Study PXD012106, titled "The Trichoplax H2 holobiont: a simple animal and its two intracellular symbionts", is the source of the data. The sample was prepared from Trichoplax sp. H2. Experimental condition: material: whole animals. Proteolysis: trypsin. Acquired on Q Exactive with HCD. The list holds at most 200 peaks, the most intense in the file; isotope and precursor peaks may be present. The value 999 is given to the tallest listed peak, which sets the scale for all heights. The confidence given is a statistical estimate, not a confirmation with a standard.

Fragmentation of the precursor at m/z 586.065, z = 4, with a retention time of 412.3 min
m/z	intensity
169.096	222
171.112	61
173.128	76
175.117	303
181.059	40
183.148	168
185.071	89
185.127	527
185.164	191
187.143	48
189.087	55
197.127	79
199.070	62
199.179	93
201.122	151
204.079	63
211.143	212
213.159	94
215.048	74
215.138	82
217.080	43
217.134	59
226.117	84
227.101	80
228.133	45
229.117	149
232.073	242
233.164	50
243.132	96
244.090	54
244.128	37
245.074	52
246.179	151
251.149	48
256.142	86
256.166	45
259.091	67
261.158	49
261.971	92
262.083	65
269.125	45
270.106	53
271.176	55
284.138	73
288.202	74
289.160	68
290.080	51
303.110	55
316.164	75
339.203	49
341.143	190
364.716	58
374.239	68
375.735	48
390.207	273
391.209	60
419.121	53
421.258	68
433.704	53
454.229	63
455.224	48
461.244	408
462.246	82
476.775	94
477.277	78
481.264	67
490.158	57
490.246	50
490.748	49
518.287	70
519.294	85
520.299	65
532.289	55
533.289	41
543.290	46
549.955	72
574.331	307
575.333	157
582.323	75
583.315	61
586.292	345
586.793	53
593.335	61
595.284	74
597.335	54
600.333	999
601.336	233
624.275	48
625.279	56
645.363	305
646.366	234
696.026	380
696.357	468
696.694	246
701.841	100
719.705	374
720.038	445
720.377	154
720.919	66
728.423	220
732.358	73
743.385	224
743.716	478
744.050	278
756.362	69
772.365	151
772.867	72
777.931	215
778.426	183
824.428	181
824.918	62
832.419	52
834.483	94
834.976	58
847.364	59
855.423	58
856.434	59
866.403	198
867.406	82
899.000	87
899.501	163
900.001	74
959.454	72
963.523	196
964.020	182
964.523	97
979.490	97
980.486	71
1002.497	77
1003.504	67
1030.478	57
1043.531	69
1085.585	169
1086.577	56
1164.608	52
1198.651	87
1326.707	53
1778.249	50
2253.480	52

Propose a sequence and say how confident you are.
1) IAAC(+57.02)EELDKLIDEIKPENLK [0.99]

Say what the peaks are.
185.13 = b(2), 256.17 = b(3), 303.11 = internal-AAC(+57.02), 341.14 = internal-PEN, 364.72 = y(6) 2+, 374.24 = y(3), 419.12 = internal-C(+57.02)EE, 421.26 = y(7) 2+, 454.23 = internal-PENL, 476.78 = y(8)-H2O 2+, 477.28 = y(8)-H2O 2+ isotope, 490.16 = internal-AC(+57.02)EE, 543.29 = y(9) 2+, 582.32 = y(5)-H2O, 583.32 = y(5)-NH3, 600.33 = y(5), 601.34 = y(5) isotope, 696.03 = y(17) 3+, 696.36 = y(17) 3+ isotope, 696.69 = y(17) 3+ 2nd isotope, 719.71 = y(18) 3+, 720.04 = y(18) 3+ isotope, 720.38 = y(18) 3+ 2nd isotope, 728.42 = y(6), 743.39 = y(19) 3+, 743.72 = y(19) 3+ isotope, 744.05 = y(19) 3+ 2nd isotope, 777.93 = y(13) 2+, 778.43 = y(13) 2+ isotope, 834.48 = y(14) 2+, 899.00 = y(15) 2+, 899.50 = y(15) 2+ isotope, 900.00 = y(15) 2+ 2nd isotope, 963.52 = y(16) 2+, 964.02 = y(16) 2+ isotope, 964.52 = y(16) 2+ 2nd isotope, 1030.48 = b(9), 1043.53 = y(17) 2+, 1085.59 = y(9), 1198.65 = y(10)